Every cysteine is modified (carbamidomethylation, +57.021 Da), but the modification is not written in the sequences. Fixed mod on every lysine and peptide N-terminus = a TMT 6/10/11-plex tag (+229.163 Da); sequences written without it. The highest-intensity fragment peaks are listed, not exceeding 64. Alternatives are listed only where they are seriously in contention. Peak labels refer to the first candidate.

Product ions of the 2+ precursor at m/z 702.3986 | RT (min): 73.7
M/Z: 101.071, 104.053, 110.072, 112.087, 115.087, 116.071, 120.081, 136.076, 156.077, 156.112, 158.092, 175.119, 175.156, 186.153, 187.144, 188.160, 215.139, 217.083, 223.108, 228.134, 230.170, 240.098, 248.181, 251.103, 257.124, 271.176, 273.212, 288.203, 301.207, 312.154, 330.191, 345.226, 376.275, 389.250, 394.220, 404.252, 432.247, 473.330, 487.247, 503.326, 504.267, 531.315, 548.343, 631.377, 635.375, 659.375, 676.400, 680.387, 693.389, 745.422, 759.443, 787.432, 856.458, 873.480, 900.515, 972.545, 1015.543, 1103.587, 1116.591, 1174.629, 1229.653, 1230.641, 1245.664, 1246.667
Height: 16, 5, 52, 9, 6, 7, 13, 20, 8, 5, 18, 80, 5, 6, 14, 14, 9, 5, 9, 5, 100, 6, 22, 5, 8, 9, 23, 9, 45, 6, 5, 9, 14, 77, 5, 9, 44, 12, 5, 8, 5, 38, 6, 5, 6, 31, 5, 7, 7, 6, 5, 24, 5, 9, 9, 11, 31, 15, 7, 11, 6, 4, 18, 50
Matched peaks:
230.170 tag ion
175.119 y1
389.250 y3
301.207 b1
432.247 b2
531.315 b3
659.375 b4
1015.543 b7
787.432 b5
273.212 a1
158.092 y1-NH3
101.071 imm(Q)
1103.587 y9
187.144 internal-TL-CO
972.545 y8
271.176 y2-NH3
404.252 a2
288.203 y2
873.480 y7
112.087 imm(R-NH3)
900.515 b6
215.139 internal-TL
257.124 internal-QQ
1116.591 b8
693.389 prec-H2O^2
745.422 y6
228.134 internal-VQ
856.458 y7-NH3
104.053 imm(M)
487.247 y4-NH3
631.377 a4
759.443 a5
217.083 internal-DT
Candidates, best first: {"AMVQQLDTLR": "99%"}
Modifications: only the fixed ones
Monoisotopic mass: 1402.7805 Da
Precursor error: +1.5 ppm
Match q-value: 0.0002
From protein: Apolipoprotein A-IV (APOA4, Q32PJ2)
Position in protein: 317-326
Measured neutral mass: 1402.783 Da

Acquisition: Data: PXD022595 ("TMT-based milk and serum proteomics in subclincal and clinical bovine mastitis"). Sample organism: Bos taurus. Sample details: material: serum. The protein sample was treated with trypsin for digestion. The experiment used Q Exactive as its mass spectrometer.